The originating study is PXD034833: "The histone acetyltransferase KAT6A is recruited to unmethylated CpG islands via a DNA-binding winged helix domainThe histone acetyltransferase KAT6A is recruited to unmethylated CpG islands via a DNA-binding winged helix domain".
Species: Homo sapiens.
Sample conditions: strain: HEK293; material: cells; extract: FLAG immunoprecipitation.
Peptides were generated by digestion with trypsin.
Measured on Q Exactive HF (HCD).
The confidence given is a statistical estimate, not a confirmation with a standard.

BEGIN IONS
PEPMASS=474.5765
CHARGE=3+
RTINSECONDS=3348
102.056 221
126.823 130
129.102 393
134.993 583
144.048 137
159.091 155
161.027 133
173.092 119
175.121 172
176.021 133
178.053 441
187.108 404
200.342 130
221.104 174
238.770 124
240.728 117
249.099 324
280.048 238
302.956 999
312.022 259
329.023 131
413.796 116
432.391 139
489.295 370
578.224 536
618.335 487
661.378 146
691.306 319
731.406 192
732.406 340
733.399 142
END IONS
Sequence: [Gln->pyro-Glu]-QHAEELLEWKR
Estimated confidence: secure, 99%
Alternative assignments: none
Molecular formula: C64H96N18O19; Theoretical neutral mass: 1420.7099 Da; Mass error: -1.6 ppm; Cleavages seen: 6 of 10; Protein match: Centrosome-associated protein 350 (CEP350, Q5VT06); Organism: Homo sapiens; Measured neutral mass: 1420.708 Da; Order taken from the database: Q1-H2, A3-E5, W9-K10
Ion assignments:
* 102.056 = imm E
* 159.091 = imm W
* 175.121 = y1
* 221.104 = a2
* 249.099 = b2
* 489.295 = y3
* 578.224 = b5
* 618.335 = y4
* 691.306 = b6